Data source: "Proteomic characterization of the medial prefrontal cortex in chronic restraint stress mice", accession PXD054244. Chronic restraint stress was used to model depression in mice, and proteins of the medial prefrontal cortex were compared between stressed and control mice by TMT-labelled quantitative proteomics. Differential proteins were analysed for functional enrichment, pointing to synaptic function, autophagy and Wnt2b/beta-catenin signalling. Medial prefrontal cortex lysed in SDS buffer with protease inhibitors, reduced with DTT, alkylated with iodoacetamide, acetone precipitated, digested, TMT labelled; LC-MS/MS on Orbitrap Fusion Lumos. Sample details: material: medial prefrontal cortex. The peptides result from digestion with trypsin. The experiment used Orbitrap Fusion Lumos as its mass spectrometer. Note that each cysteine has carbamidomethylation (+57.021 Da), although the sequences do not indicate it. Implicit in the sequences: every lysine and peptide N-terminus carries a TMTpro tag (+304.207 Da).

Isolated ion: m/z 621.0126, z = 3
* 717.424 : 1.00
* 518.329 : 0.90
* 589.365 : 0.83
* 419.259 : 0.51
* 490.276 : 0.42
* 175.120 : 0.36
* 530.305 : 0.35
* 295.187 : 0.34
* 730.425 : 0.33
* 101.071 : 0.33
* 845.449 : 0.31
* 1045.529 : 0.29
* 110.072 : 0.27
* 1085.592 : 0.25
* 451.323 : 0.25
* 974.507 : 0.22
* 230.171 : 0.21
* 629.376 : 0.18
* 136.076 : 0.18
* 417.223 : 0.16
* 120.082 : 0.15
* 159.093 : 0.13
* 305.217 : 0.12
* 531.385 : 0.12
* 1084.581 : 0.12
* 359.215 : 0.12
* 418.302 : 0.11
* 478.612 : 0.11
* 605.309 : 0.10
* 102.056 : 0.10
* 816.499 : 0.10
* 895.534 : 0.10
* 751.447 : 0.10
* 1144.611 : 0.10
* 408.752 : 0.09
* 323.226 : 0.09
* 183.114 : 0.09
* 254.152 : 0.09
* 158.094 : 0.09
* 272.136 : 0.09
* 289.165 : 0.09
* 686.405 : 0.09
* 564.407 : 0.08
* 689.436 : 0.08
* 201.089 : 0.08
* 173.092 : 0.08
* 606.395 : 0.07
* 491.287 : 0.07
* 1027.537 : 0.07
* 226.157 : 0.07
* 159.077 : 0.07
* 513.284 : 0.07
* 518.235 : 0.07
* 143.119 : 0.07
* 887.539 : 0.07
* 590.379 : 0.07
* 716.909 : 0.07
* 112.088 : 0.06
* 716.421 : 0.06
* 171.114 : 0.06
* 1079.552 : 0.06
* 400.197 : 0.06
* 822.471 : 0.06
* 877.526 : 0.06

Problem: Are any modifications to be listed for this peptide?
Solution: No, none to report.

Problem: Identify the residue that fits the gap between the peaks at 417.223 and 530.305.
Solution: gap=113.082; residue=leucine or isoleucine (L/I); residue mass=113.084

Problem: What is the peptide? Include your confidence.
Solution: NVAQVAEDTVLQNR (high)

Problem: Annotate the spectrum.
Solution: 717.424 is b(4), 518.329 is b(2), 589.365 is b(3), 419.259 is b(1), 175.120 is y(1), 530.305 is y(4), 730.425 is y(6), 101.071 is imm. Q, 845.449 is y(7), 1045.529 is y(9), 974.507 is y(8), 629.376 is y(5), 417.223 is y(3), 305.217 is whole tag, 102.056 is imm. E, 816.499 is b(5), 1144.611 is y(10), 158.094 is y(1)-NH3, 272.136 is y(2)-NH3, 289.165 is y(2), 201.089 is internal AE, 173.092 is internal AE-CO, 1027.537 is y(9)-H2O, 513.284 is y(4)-NH3, 143.119 is internal VA-CO, 887.539 is b(6), 112.088 is imm. R-NH3, 171.114 is internal VA, 400.197 is y(3)-NH3

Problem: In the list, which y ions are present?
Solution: y1, y2, y3, y4, y5, y6, y7, y8, y9 and y10.

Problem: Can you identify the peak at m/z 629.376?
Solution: Peak m/z 629.376 -> y(5): the last 5 residues (VLQNR), charge 1+.

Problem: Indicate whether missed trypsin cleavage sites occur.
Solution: The peptide contains none.

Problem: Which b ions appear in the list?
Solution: b1, b2, b3, b4, b5 and b6.